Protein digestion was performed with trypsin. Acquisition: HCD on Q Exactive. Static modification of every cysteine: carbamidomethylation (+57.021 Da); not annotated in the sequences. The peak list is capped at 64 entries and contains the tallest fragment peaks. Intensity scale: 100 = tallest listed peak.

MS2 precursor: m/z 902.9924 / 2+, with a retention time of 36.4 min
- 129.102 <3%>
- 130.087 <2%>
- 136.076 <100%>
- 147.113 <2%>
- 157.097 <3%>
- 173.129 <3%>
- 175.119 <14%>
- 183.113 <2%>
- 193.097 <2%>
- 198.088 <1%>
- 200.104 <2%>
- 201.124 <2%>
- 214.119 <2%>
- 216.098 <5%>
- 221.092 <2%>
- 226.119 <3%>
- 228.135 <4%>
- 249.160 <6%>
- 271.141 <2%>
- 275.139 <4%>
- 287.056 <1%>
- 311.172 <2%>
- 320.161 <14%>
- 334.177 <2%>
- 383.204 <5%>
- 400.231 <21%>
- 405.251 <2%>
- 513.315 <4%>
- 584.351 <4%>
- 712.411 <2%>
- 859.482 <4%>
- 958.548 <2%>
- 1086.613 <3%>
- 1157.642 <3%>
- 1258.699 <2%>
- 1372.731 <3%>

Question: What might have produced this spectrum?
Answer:
1) VGYINTAQVFQALPQR (0.99)

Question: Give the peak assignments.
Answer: 129.102 a2; 136.076 Imm-Y; 157.097 b2; 175.119 y1; 193.097 internal GY-CO; 198.088 internal NT-H2O; 200.104 internal AQ; 216.098 internal NT; 221.092 internal GY; 226.119 internal PQ; 228.135 internal IN; 320.161 b3; 334.177 internal GYI; 383.204 y3-NH3; 400.231 y3; 513.315 y4; 584.351 y5; 712.411 y6; 859.482 y7; 958.548 y8; 1086.613 y9; 1157.642 y10; 1258.699 y11; 1372.731 y12